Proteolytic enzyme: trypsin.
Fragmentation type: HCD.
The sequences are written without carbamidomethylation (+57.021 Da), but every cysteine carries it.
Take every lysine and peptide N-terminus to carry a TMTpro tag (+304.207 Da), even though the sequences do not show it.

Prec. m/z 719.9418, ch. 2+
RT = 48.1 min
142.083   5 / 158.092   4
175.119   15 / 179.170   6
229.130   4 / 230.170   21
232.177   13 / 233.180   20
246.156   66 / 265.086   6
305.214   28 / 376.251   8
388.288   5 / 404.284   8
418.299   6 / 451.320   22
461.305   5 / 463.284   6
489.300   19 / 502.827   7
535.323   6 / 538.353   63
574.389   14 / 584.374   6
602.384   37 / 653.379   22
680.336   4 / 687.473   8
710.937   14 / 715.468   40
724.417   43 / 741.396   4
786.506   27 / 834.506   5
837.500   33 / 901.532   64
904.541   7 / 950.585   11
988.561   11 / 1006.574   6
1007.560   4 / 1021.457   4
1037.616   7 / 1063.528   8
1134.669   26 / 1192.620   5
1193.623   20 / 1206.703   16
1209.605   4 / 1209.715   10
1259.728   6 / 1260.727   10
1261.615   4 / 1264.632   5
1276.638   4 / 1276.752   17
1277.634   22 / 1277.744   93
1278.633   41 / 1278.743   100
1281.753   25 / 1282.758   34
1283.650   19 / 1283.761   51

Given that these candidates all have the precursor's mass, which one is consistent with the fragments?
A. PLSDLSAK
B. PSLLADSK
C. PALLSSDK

PSLLADSK, option B.

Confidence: confident, 99%
Annotated peaks: 305.21 whole tag | 451.32 y1 | 461.31 a2 | 489.30 b2 | 538.35 y2 | 574.39 a3 | 584.37 b3-H2O | 602.38 b3 | 653.38 y3 | 687.47 a4 | 710.94 p-H2O++ | 715.47 b4 | 724.42 y4 | 786.51 b5 | 837.50 y5 | 901.53 b6 | 950.59 y6 | 988.56 b7 | 1037.62 y7